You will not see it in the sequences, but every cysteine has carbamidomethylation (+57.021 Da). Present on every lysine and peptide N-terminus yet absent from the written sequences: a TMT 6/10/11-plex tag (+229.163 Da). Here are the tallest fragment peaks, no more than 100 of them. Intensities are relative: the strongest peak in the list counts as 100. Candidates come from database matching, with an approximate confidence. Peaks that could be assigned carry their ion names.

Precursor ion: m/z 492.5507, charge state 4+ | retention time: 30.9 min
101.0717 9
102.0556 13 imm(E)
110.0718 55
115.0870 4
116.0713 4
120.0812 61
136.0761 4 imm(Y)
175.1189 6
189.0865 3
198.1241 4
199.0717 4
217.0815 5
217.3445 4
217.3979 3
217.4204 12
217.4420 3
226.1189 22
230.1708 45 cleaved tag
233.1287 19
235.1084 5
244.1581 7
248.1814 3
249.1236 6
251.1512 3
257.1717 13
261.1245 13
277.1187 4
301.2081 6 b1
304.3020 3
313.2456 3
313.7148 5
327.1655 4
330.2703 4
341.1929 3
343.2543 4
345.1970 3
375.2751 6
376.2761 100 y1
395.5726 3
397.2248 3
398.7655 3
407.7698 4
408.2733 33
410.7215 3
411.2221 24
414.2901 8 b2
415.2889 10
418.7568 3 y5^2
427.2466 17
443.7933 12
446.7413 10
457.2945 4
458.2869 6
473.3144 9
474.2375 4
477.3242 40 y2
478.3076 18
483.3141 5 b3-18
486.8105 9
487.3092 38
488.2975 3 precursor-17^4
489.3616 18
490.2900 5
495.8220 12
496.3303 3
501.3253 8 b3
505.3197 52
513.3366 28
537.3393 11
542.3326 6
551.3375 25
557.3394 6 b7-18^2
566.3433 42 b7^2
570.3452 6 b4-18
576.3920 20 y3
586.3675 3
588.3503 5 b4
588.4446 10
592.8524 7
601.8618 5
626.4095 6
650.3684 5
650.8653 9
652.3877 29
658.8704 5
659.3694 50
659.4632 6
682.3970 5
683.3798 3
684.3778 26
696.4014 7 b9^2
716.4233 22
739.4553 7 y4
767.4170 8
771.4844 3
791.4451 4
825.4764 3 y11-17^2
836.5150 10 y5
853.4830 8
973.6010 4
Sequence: ALSSEGKPYVTK, very strong, 99%
Molecular formula: C81[13C]12H154N17[15N]3O25
Monoisotopic mass: 1966.1708 Da
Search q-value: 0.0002
Observed mass: 1966.174 Da

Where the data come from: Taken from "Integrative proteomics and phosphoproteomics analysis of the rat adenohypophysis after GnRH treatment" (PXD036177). Sample organism: Rattus norvegicus. The digesting enzyme was trypsin. Instrument: Q Exactive HF; fragmentation: HCD.